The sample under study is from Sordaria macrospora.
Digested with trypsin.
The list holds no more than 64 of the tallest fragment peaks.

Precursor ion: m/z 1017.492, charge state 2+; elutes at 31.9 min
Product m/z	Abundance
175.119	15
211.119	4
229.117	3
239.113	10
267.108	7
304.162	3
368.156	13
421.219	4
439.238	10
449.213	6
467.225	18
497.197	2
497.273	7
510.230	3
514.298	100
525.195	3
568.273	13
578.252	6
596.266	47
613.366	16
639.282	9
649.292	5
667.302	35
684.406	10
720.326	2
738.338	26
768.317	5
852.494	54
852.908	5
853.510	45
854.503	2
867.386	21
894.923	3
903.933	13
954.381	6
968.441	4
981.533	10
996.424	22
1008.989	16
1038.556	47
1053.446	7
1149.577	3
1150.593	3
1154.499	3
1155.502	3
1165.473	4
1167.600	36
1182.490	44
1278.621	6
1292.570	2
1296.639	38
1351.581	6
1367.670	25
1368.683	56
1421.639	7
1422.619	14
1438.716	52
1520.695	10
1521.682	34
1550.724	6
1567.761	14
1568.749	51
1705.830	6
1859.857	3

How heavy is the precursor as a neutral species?
A neutral mass of 2032.969 Da follows from (m/z − 1.00728) × 2.

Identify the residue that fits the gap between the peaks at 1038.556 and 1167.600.
Observed 129.044, residue mass 129.043, matched to glutamate (E).

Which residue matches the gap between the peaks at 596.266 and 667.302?
The spacing of 71.036 matches alanine (A), whose residue mass is 71.037.

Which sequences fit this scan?
VETHEAAEEGEPAAVPLER
Chance of being right: 99%

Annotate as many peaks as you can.
175.119 = y1; 211.119 = TH-CO internal; 229.117 = b2; 239.113 = TH internal; 267.108 = HE internal; 304.162 = y2; 368.156 = ETH internal; 449.213 = b4-H2O; 467.225 = b4; 497.197 = ETHE internal; 497.273 = y4-NH3; 514.298 = y4; 568.273 = a5; 578.252 = b5-H2O; 596.266 = b5; 613.366 = y5; 649.292 = b6-H2O; 667.302 = b6; 684.406 = y6; 720.326 = b7-H2O; 738.338 = b7; 852.494 = y8; 852.908 = y16++; 867.386 = b8; 894.923 = y17-NH3++; 981.533 = y9; 996.424 = b9; 1008.989 = p-NH3++; 1038.556 = y10; 1053.446 = b10; 1149.577 = y11-H2O; 1154.499 = a11; 1155.502 = a11 M+1; 1167.600 = y11; 1182.490 = b11; 1278.621 = y12-H2O; 1296.639 = y12; 1367.670 = y13; 1438.716 = y14; 1520.695 = b15; 1550.724 = y15-NH3; 1567.761 = y15; 1859.857 = b18

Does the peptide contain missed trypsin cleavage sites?
No missed sites.

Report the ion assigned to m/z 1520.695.
m/z 1520.695 corresponds to b15, i.e. the first 15 residues (VETHEAAEEGEPAAV), charge 1+.

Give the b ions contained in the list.
b2, b4, b5, b6, b7, b8, b9, b10, b11, b15 and b18.

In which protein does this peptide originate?
SH3 domain-containing protein (SMACR_07376, A0A8S8ZRZ9), residues 325 to 343.